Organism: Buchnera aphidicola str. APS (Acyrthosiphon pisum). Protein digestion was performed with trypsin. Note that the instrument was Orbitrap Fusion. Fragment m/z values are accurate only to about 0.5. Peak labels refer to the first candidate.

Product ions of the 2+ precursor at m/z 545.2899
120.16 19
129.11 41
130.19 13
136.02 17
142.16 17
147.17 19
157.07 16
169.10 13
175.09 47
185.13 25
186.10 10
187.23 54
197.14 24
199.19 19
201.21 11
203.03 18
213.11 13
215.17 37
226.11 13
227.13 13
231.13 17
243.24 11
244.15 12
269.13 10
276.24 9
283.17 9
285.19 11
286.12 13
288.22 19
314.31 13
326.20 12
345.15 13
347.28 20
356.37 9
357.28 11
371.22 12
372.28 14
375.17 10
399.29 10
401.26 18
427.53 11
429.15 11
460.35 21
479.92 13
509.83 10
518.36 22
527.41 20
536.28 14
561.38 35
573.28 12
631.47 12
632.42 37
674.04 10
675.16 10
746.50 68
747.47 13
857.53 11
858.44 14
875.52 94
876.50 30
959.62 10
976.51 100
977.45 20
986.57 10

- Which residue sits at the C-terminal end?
  R (arginine).

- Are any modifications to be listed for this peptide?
  Yes, it bears carbamidomethylation on C6.

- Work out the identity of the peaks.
  175.09 y1, 288.22 y2, 401.26 y3, 561.38 y4, 632.42 y5, 746.50 y6, 875.52 y7, 976.51 y8, 215.17 b2, 858.44 y7-NH3, 197.14 b2-H2O, 326.20 b3-H2O, 187.23 a2, 536.28 parent-H2O 2+, 747.47 y6 isotope, 876.50 y7 isotope, 977.45 y8 isotope

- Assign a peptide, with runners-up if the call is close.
  ITENAC(+57.02)LLR
Estimated confidence: 0.99

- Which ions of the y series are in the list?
  y1, y2, y3, y4, y5, y6, y7 and y8.

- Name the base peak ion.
  Ion y8 is the peak at m/z 976.51: the last 8 residues (TENACLLR), charge 1+.

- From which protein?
  Probable endonuclease 4 (nfo, P57237), residues 117 to 125.